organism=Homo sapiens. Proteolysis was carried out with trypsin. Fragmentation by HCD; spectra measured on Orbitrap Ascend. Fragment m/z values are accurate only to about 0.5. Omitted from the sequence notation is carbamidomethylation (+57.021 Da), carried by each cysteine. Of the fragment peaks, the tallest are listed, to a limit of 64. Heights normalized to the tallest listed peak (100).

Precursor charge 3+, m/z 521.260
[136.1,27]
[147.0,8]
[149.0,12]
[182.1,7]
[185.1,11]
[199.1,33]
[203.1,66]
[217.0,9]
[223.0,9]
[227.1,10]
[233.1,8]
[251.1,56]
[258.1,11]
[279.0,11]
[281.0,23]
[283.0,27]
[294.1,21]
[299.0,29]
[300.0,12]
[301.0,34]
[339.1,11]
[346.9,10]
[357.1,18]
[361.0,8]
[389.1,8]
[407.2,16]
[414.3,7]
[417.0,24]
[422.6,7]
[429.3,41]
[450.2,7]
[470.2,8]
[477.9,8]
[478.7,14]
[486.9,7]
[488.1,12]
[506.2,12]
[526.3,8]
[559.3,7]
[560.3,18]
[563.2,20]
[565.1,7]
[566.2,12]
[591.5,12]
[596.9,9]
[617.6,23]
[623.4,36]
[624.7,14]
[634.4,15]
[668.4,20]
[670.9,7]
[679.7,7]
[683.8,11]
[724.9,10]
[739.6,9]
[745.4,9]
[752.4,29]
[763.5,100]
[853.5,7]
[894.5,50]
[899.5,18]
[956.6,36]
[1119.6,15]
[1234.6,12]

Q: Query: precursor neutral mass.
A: 1560.758 Da; that is (m/z − 1.00728) times 3.

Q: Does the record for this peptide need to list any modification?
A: Yes, the peptide has a heavy SILAC label on R13.

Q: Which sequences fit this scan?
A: ILTDYGFEGHPFR[Label:13C(6)15N(4)] (almost certain)

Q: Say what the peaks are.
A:
136.1: immonium Y
185.1: y1+
199.1: a2+
227.1: b2+
301.0: y7+++
429.3: y3+
450.2: y7++
478.7: y8++
560.3: y9++
566.2: y4+
623.4: y5+
668.4: y11++
724.9: y12++
752.4: y6+
899.5: y7+
956.6: y8+
1119.6: y9+
1234.6: y10+

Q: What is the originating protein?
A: NADH dehydrogenase [ubiquinone] iron-sulfur protein 3, mitochondrial (NDUFS3, O75489), residues 187 to 199.

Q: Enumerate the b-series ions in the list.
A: b2.

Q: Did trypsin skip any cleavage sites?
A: No missed cleavages.